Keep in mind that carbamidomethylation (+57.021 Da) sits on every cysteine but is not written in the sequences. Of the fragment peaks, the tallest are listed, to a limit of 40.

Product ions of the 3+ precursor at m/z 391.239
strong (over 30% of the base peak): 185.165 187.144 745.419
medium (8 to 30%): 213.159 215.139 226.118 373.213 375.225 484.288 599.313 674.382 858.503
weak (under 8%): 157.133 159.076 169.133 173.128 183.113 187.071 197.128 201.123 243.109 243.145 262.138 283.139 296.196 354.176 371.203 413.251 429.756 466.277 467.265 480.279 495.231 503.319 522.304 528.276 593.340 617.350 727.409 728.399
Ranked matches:
#1 LVTLAGNKLDK (firm, 99%)
Modified residues: none | Share of listed intensity explained: 79% | Bonds covered: 7 of 10 | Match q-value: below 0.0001 | Protein: DNA topoisomerase 1 (topA, Q5LNX4) | Protein positions: 212-222 | Order not fixed by the main ion series: L1-V2, G6-N7, D10-K11
Marked peaks: 187.144 [TL-CO internal]; 745.419 [y7]; 185.165 [a2]; 215.139 [TL internal]; 674.382 [y6]; 373.213 [y7++]; 213.159 [b2]; 858.503 [y8]; 375.225 [y3]; 429.756 [y8++]; 371.203 [AGNK internal]; 262.138 [y2]; 173.128 [VT-CO internal]; 201.123 [VT internal]; 296.196 [b3-H2O]; 480.279 [y9++]; 413.251 [GNKL internal]; 243.145 [NK internal]; 243.109 [AGN internal]; 728.399 [y7-NH3]; 503.319 [y4]; 183.113 [VT-H2O internal]; 197.128 [TL-H2O internal]; 727.409 [y7-H2O]

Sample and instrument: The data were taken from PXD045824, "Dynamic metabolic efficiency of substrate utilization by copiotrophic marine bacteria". The study covers Alteromonas macleodii and Ruegeria pomeroyi DSS-3. Sample conditions: strain: DSS-3; material: cells; medium: acetate. Peptides were generated by digestion with trypsin. MS instrument: Orbitrap Fusion.